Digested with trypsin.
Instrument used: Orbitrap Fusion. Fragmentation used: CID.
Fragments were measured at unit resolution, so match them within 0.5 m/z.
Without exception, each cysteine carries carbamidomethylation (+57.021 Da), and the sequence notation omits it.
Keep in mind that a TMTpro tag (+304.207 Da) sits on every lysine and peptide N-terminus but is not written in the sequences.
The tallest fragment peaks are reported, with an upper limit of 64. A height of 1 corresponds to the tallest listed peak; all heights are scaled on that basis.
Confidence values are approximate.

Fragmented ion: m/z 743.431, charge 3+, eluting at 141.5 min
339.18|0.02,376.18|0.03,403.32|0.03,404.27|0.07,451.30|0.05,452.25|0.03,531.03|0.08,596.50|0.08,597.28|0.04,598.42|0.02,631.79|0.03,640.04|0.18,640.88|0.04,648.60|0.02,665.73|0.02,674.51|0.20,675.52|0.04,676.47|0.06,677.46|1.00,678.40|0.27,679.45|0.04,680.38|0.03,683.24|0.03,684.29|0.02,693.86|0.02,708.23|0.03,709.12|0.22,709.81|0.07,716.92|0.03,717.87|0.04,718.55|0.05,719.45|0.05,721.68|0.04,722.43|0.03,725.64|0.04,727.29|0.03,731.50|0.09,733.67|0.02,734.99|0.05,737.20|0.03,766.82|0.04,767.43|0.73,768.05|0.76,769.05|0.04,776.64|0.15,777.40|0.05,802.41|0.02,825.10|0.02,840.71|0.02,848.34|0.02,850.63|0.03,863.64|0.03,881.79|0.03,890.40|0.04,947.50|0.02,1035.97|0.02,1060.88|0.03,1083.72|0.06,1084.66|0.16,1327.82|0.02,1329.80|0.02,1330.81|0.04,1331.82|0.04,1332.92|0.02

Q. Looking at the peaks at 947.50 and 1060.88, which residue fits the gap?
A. The spacing comes out at 113.38. That corresponds to leucine or isoleucine (L/I), residue mass 113.08.

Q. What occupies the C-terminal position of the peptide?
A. Lysine, symbol K.

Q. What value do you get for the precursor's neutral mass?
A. It is 2227.271 Da, since (m/z − 1.00728) × 3 gives that value.

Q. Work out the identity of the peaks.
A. 677.46 (y3), 767.43 (b12-H2O^2), 678.40 (y3+i), 674.51 (b10-H2O^2), 640.04 (b9^2), 776.64 (y4 or b12^2), 531.03 (b7^2), 596.50 (b8^2), 719.45 (b4-H2O), 451.30 (y1), 863.64 (y5), 1060.88 (b7), 947.50 (b6)

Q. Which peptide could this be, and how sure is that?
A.
1. FVSVPIIMSSSVPEK, confident

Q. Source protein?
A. NEDD4-binding protein 2 (N4BP2, Q86UW6), residues 576 to 590.